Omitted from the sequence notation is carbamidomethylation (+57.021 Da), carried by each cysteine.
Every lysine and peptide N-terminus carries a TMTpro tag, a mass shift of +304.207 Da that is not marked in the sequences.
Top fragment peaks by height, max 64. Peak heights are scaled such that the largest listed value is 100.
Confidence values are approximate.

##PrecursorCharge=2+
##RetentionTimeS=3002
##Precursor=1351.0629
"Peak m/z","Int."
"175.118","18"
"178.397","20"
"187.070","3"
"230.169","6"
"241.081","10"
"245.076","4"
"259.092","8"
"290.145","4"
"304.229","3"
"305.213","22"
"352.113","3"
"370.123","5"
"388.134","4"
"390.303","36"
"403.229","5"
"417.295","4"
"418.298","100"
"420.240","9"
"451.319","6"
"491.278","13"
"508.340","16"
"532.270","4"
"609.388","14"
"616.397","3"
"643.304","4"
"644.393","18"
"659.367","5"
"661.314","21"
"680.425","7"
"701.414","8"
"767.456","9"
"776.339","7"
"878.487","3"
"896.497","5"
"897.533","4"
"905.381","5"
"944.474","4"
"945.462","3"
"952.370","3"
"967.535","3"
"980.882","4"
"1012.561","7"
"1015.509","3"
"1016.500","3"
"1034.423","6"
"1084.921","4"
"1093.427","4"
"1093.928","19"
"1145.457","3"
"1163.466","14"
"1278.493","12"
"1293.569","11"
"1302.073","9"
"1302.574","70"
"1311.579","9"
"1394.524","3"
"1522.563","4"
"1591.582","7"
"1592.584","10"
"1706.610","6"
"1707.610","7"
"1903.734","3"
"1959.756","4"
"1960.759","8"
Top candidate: LPEGPVDS[Phospho]EDDEEEDEEIDR
Probability: 99%
Mass error: -0.9 ppm
Cleavages seen: 16 of 19
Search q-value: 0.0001
From protein: Rap guanine nucleotide exchange factor 6 (RAPGEF6, Q8TEU7)
Neutral mass: 2700.111 Da
Peak assignments: y1 175.118 | y2 290.145 | y3 403.229 | y4 532.270 | y5 661.314 | y6 776.339 | y7 905.381 | y8 1034.423 | y9 1163.466 | y10 1278.493 | y12 1522.563 | b1 418.298 | b3 644.393 | b4 701.414 | b6 897.533 | b7 1012.561 | y5-H2O 643.304 | y9-H2O 1145.457 | y13-H3PO4 1591.582 | y14-H3PO4 1706.610 | y17-H3PO4 1959.756 | y19-H3PO4^2+ 1093.427 | a1 390.303 | a3 616.397 | precursor-H3PO4^2+ 1302.073 | internal EG 187.070 | internal EE-H2O 241.081 | internal ED 245.076 | internal EE 259.092 | internal EEE-H2O 370.123 | internal EEE 388.134 | tag ion 305.213 | y13-H3PO4 13C 1592.584 | y14-H3PO4 13C 1707.610 | y17-H3PO4 13C 1960.759

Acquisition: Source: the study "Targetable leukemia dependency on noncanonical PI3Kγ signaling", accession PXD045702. Sample species: Homo sapiens. Conditions of this sample: extract: phosphopeptide enrichment (Fe-NTA). Protease used: trypsin. Spectra from Orbitrap Fusion Lumos, fragmentation method HCD.